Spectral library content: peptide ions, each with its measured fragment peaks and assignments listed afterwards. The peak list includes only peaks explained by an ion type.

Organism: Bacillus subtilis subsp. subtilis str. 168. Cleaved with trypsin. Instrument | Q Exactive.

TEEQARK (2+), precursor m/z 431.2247
203.102 <999> a(2)
631.354 <830> y(5)
231.097 <532> b(2)
129.103 <230> y(1)-H2O
147.114 <211> y(1)
502.312 <204> y(4)
760.388 <173> y(6)
613.340 <129> y(5)-H2O
374.252 <116> y(3)
371.693 <83> y(6)-H2O 2+
P(correct): 99%

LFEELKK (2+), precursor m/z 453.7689
120.081 <999> Imm-F
233.165 <873> a(2)
793.442 <824> y(6)
129.102 <735> y(1)-H2O
646.378 <594> y(5)
275.208 <228> y(2)
147.113 <227> y(1)
242.187 <195> internal LK
261.160 <181> b(2)
388.292 <178> y(3)
406.161 <174> internal FEE
259.093 <152> internal EE
517.336 <133> y(4)
277.118 <116> internal FE
628.367 <114> y(5)-H2O
130.087 <113> y(1)-NH3
519.244 <91> b(4)
372.178 <73> internal EEL
249.123 <63> internal FE-CO
499.324 <43> y(4)-H2O
P(correct): 99%

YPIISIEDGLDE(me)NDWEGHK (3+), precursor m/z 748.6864
136.076 <999> Imm-Y
1143.470 <944> y(9)
261.123 <789> b(2)
233.129 <612> a(2)
415.184 <592> internal IEDG
341.193 <542> y(3)
656.316 <488> y(5)
885.377 <449> y(7)
1028.443 <400> y(8)
374.208 <369> b(3)
324.228 <337> internal PII
470.236 <317> y(4)
771.337 <301> y(6)
159.092 <294> Imm-W
487.292 <268> b(4)
147.113 <262> y(1)
1313.565 <239> y(11)
P(correct): 90%